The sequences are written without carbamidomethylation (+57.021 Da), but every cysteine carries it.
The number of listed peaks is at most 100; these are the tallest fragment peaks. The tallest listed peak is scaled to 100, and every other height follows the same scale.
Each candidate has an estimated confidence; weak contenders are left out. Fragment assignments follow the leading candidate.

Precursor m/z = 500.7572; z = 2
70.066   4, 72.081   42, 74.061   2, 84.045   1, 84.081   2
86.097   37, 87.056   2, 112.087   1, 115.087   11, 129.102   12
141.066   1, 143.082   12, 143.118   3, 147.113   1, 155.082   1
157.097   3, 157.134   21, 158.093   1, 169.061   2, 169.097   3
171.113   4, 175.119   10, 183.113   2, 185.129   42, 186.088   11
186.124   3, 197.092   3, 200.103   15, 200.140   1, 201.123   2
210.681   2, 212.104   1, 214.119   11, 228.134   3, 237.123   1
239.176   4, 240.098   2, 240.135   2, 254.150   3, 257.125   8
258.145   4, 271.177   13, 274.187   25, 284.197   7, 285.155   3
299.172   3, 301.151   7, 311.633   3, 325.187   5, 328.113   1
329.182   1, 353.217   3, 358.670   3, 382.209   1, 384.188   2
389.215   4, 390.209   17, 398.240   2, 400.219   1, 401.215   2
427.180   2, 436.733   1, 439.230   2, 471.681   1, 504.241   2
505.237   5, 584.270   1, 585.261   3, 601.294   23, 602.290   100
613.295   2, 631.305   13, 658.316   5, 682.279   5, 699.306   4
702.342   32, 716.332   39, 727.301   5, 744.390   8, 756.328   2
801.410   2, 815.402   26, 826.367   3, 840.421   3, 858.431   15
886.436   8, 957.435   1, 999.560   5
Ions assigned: imm(V) 72.081, y6 702.342, y2 274.187, y5 601.294, y8 858.431, b3 200.103, a4 271.177, b2 143.082, a2 115.087, y1 175.119, y5++ 301.151, GVT internal 258.145, imm(P) 70.066, y3 389.215, b4 299.172, AGV internal 228.134, y8-H2O 840.421, y7 801.410, imm(T) 74.061, PDDV internal 427.180, GVT-H2O internal 240.135, y4 504.241, imm(R-NH3) 112.087, b5 400.219, AGVT internal 329.182, y1-NH3 158.093, PDD internal 328.113, y5-NH3 584.270, b5-H2O 382.209
Match: AAGVTPDDVR
Estimated confidence: 0.99
PTMs: none; Molecular formula: C41H69N13O16; Explained intensity: 34%; Backbone bonds with an ion: 8 of 9

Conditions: Species sampled: Nitrososphaera viennensis EN76. Membrane fractions were isolated by ultracentrifugation, solubilised with DDM and separated by 3-12% BN-PAGE or 15% SDS-Tricine-PAGE. Gel bands were reduced, alkylated and digested with trypsin, chymotrypsin or GluC, then desalted on C18 StageTips. Analysis by nanoLC-MS/MS on a Q Exactive HF-X with HCD. The proteins underwent trypsin digestion. Fragments with a clear isotope pattern were recalculated as singly charged ions.